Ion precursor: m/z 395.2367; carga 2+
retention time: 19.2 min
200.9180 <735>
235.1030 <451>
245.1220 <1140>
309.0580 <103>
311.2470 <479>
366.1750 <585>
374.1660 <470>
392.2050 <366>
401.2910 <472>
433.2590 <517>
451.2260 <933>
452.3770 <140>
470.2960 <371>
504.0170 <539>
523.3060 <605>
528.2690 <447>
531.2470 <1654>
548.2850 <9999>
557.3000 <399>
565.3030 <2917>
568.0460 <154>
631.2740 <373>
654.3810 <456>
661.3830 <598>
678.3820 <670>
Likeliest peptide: KIMVNGK (75%)
Peak identities: 548.29 = y5 | 661.38 = y6

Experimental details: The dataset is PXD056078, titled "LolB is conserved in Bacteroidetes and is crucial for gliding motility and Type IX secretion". Organism(s): Flavobacterium johnsoniae. Peptides were generated by digestion with trypsin. Mass spectrometer: timsTOF Pro.